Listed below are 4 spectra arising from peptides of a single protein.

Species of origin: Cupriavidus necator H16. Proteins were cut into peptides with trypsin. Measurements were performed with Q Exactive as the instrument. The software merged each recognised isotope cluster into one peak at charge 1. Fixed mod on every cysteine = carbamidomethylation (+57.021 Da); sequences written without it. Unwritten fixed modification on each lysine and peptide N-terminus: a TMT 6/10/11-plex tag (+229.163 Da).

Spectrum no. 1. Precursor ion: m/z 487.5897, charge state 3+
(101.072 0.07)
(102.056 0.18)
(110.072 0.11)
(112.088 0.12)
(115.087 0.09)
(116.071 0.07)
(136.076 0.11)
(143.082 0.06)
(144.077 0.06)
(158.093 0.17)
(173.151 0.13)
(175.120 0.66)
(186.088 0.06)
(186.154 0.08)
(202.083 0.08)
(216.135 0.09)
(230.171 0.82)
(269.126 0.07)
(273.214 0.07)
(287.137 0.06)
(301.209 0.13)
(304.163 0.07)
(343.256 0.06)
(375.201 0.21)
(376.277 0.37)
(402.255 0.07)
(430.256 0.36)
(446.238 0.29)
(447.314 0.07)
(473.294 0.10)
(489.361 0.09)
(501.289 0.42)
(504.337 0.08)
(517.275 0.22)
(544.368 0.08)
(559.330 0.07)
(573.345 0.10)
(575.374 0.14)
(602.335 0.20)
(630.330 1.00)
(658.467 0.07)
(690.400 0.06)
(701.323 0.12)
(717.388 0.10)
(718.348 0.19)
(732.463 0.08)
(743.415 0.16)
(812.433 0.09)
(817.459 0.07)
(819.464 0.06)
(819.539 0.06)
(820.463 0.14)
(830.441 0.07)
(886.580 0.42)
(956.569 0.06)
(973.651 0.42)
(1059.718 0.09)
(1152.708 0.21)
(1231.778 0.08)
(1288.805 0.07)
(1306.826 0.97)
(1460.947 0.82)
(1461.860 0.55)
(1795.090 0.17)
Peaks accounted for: 630.330 b4, 230.171 whole tag, 175.120 y1, 501.289 b3, 430.256 b2, 446.238 y4, 517.275 y5, 375.201 y3, 602.335 a4, 718.348 y7, 102.056 Imm-E, 158.093 y1-NH3, 743.415 b5, 301.209 b1, 701.323 y7-NH3, 112.088 Imm-R-NH3, 473.294 a3, 812.433 b6-H2O, 402.255 a2, 830.441 b6, 273.214 a1, 304.163 y2, 287.137 y2-NH3
Rank 1: AEAELSNAAAER, probability 99%

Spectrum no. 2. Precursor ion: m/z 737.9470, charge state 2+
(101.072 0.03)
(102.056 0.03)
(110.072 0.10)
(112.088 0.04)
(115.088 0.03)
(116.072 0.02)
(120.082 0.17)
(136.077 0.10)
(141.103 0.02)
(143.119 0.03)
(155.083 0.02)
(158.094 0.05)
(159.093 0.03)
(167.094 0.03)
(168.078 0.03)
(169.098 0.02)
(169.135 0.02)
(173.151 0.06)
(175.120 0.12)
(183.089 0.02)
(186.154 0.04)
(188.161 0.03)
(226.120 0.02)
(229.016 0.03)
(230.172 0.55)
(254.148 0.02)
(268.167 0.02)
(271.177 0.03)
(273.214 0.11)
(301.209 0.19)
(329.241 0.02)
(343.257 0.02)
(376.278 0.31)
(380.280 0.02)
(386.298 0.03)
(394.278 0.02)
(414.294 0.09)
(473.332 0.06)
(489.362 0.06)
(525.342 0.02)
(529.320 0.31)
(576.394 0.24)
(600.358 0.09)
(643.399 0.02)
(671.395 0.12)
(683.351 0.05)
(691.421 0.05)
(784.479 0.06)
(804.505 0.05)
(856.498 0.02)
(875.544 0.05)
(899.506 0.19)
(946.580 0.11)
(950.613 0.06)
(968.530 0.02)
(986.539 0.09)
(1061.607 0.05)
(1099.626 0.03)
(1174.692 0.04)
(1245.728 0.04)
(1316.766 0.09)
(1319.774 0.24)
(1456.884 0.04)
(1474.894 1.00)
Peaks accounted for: 1474.894 parent, 230.172 whole tag, 529.320 b3, 376.278 y1, 576.394 y3, 301.209 b1, 899.506 b7, 671.395 b5, 946.580 y7, 273.214 a1, 600.358 b4, 986.539 b8, 414.294 b2, 489.362 y2, 784.479 b6, 691.421 y4, 1061.607 y8, 804.505 y5, 875.544 y6, 1174.692 y9, 1099.626 b9, 386.298 a2, 643.399 a5, 968.530 b8-H2O
Rank 1: ALN[Deamidated]AALDSIK, probability 99%

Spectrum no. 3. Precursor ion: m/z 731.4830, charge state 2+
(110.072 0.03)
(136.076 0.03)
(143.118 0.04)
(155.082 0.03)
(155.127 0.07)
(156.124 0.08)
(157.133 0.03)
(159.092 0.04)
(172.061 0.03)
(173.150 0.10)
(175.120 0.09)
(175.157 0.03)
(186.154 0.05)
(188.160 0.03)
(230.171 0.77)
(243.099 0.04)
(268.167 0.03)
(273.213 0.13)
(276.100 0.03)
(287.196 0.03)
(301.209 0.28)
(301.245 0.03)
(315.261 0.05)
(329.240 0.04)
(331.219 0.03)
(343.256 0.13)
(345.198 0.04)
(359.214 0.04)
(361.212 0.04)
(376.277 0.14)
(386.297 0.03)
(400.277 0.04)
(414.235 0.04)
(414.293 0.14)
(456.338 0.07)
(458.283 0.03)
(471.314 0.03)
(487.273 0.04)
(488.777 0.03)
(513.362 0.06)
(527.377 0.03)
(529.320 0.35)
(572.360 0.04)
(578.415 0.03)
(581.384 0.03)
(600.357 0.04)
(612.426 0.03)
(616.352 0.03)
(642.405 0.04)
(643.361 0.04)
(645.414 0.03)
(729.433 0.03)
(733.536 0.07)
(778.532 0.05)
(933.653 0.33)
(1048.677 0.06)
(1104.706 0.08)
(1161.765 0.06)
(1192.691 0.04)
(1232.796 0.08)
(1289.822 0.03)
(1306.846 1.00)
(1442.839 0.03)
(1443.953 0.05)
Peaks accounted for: 230.171 whole tag, 529.320 b3, 933.653 y4, 301.209 b1, 376.277 y1, 414.293 b2, 273.213 a1, 733.536 y2, 1161.765 y6, 1048.677 y5, 729.433 b5, 616.352 b4, 386.297 a2, 581.384 y6++
Rank 1: ALDSIKK, probability 99%

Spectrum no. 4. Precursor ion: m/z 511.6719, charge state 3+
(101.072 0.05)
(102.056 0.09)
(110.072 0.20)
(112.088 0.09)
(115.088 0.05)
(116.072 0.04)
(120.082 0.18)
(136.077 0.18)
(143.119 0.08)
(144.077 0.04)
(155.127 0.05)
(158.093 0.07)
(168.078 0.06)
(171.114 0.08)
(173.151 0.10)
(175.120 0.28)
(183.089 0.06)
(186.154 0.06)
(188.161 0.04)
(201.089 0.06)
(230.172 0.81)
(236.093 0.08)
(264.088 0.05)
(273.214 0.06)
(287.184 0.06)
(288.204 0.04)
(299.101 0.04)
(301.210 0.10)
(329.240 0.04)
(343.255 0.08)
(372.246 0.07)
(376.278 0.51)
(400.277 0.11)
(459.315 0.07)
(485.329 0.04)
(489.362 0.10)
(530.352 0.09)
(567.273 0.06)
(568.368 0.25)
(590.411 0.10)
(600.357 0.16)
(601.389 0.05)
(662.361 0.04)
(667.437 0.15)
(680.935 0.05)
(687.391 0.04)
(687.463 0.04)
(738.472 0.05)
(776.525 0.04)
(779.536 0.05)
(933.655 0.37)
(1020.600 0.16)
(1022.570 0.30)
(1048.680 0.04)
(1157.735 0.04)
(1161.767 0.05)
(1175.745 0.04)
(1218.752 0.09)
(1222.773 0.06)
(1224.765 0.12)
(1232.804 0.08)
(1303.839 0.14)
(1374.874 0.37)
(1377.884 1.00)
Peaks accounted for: 230.172 whole tag, 376.278 y1, 933.655 y4, 600.357 b4, 301.210 b1, 1232.804 y7, 372.246 b2, 273.214 a1, 1161.767 y6, 1048.680 y5, 1157.735 b7, 687.391 b5, 485.329 b3
Rank 1: AALDSIKK, probability 99%

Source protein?
DNA-binding protein HU family (hupB3, Q0K1U9).

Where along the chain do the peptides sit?
AEAELSNAAAER (12-23), ALNAALDSIK (24-33), AALDSIKK (27-34), ALDSIKK (28-34).

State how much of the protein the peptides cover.
The peptides cover 23 of the 93 residues, i.e. 25%.